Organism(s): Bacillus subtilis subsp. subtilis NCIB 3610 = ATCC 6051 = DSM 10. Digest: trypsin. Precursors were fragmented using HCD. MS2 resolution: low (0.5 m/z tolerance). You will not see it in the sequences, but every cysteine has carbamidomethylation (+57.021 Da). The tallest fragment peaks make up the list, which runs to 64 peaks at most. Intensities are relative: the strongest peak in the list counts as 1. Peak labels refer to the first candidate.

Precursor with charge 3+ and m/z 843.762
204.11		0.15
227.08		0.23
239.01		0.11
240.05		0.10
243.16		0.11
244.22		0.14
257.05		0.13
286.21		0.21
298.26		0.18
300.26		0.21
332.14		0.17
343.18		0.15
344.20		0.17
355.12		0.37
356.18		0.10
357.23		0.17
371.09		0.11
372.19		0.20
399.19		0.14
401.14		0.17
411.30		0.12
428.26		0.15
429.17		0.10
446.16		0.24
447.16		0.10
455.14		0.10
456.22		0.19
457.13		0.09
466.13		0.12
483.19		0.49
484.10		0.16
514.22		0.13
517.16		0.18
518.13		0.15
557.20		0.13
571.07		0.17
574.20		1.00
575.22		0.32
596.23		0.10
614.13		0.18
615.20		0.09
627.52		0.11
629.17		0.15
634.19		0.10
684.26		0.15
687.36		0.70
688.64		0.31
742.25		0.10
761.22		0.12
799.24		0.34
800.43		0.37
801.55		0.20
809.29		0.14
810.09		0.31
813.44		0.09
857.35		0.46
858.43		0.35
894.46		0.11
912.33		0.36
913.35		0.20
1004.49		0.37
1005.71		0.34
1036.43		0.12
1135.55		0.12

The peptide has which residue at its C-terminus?
That is lysine (K).

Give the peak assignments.
m/z 574.20: y7
m/z 687.36: y8
m/z 857.35: y10
m/z 1004.49: y11
m/z 800.43: y9
m/z 912.33: b9
m/z 799.24: b8
m/z 575.22: y7 M+1
m/z 446.16: y5
m/z 286.21: b3 or b6^2
m/z 913.35: b9 M+1
m/z 801.55: y9 M+1
m/z 456.22: b5
m/z 517.16: y6
m/z 344.20: y8^2
m/z 332.14: y4
m/z 204.11: y2
m/z 684.26: b7
m/z 343.18: b4
m/z 809.29: y16^2
m/z 557.20: y7-17
m/z 257.05: y3-18
m/z 1135.55: y12
m/z 447.16: y5 M+1

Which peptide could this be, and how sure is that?
1) AVDGLDLDIPEQQMFGLLGANGAGK | 99%

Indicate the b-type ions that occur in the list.
b4, b5, b7, b8 and b9.

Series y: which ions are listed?
y2, y4, y5, y6, y7, y8, y9, y10, y11, y12 and y16.

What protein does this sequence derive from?
Uncharacterized ABC transporter ATP-binding protein YhaQ (yhaQ, C0SPB4), residues 16 to 40.